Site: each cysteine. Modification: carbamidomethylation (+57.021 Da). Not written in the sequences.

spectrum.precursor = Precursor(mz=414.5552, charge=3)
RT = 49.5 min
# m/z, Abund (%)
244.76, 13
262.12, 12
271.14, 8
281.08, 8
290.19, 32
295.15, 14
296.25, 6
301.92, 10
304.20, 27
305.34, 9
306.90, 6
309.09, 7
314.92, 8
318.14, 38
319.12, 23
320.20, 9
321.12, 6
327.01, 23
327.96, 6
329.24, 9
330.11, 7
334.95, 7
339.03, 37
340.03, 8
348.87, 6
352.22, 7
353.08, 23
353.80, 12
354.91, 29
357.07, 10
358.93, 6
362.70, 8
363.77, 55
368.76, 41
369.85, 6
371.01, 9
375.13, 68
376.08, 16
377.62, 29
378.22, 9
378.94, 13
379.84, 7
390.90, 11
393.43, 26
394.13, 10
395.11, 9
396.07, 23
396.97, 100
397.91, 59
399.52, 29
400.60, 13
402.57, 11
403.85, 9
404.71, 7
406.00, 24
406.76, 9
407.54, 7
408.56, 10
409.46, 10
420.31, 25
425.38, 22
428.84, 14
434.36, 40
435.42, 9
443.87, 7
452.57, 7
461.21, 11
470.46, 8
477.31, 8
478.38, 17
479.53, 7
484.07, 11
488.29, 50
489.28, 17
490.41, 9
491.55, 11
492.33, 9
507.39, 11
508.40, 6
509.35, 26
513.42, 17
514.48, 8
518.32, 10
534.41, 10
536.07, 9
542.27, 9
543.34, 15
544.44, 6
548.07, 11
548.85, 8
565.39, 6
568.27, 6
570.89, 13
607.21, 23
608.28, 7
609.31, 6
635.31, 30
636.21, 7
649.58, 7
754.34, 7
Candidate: TDRYAFLLDK - 99%
Theoretical neutral mass: 1240.6452 Da | Share of listed intensity explained: 29% | Backbone bonds with an ion: 7 of 9 | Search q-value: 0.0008 | Precursor neutral mass: 1240.644 Da | Order not shown by the fragments: R3-Y4, D9-K10
Annotation: 262.12 -> y2, 304.20 -> b5++, 318.14 -> y5++, 353.80 -> y6++, 368.76 -> b6-H2O++, 375.13 -> y3, 376.08 -> y3 13C, 377.62 -> b6++, 434.36 -> b7++, 488.29 -> y4, 489.28 -> y4 13C, 513.42 -> y8++, 536.07 -> b4, 570.89 -> y9++, 607.21 -> b5, 608.28 -> b5 13C, 635.31 -> y5, 636.21 -> y5 13C, 754.34 -> b6

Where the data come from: The protein sample was treated with trypsin for digestion. MS2 fragmentation method: CID. MS2 resolution: low (0.5 m/z tolerance).